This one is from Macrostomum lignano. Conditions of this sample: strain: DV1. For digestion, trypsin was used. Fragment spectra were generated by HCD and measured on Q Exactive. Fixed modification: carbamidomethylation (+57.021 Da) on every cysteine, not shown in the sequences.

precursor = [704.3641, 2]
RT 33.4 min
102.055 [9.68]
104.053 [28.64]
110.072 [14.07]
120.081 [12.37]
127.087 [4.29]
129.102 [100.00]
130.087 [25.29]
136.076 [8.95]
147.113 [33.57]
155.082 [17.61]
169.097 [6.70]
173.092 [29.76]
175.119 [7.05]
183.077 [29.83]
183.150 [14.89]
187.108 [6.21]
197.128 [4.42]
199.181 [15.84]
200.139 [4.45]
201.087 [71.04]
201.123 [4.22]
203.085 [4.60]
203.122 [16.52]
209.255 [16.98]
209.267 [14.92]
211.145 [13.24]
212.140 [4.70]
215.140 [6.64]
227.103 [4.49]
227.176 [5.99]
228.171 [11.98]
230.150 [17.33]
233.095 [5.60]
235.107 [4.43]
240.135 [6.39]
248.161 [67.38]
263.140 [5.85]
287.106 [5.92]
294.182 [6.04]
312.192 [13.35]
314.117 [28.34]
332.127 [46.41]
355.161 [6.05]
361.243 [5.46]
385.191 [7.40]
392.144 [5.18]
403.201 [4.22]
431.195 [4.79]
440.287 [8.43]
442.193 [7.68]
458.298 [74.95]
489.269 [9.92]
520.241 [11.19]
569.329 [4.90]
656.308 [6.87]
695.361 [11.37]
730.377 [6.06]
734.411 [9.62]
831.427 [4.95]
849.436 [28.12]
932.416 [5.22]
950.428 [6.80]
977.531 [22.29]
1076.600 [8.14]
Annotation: a1 (102.055), immonium M (104.053), immonium F (120.081), y1-H2O (129.102), y1-NH3 (130.087), y1 (147.113), a2 (173.092), b2-H2O (183.077), int(PL-CO) (183.150), int(LT-H2O) (197.128), b2 (201.087), int(AM) (203.085), int(PL) (211.145), int(LT) (215.140), int(EP) (227.103), int(VK) (228.171), y2-H2O (230.150), y2 (248.161), int(PLT-H2O) (294.182), int(PLT) (312.192), b3-H2O (314.117), b3 (332.127), y3 (361.243), int(DFE) (392.144), a4 (403.201), b4 (431.195), y4-H2O (440.287), y4 (458.298), y8++ (489.269), int(KDFE) (520.241), y5-H2O (569.329), b6-H2O (656.308), prec-H2O++ (695.361), y6 (734.411), y7-H2O (831.427), y7 (849.436), b8-H2O (932.416), b8 (950.428), y8 (977.531), y9 (1076.600)
Hits:
1) EAMVKDFEPLTK	high, 99%
Elemental formula: C63H102N14O20S | Monoisotopic mass: 1406.7116 Da | Precursor mass error: +1.5 ppm | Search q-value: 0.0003 | Neutral mass: 1406.714 Da | Order taken from the database: E1-A2, F7-E8